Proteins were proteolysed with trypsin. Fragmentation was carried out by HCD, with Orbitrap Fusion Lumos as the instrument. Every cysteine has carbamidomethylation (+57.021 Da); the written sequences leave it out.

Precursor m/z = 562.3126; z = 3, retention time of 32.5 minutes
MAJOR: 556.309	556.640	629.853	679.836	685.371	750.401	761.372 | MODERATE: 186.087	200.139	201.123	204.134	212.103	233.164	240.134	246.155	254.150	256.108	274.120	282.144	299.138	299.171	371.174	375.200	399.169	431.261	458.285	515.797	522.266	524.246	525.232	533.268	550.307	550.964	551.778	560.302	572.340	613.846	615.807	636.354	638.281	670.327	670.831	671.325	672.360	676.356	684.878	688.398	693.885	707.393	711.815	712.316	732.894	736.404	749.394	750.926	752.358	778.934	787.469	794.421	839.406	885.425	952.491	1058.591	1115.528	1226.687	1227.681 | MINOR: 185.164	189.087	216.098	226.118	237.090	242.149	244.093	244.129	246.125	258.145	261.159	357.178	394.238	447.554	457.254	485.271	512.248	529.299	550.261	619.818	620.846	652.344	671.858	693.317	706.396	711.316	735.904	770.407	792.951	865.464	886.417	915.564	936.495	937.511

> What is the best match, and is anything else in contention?
QGLQDLDKVKENLGK 0.99

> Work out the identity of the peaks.
186.087: b2
204.134: y2
216.098: int QD-CO
240.134: int KE-H2O
242.149: int LQ
244.093: int QD
244.129: int DK
258.145: int KE
282.144: b3-NH3
299.171: b3
357.178: int LQD
394.238: y7²⁺
431.261: y4
458.285: y8²⁺
485.271: int KENL
515.797: y9²⁺
524.246: b5-H2O
525.232: b5-NH3
556.309: prec-H2O³⁺
556.640: prec-NH3³⁺
560.302: y5
572.340: y10²⁺
620.846: y11-H2O²⁺
629.853: y11²⁺
684.878: y12-H2O²⁺
685.371: y12-NH3²⁺
688.398: y6
693.885: y12²⁺
732.894: b13-NH3²⁺
752.358: b7-H2O
778.934: y14²⁺
787.469: y7
915.564: y8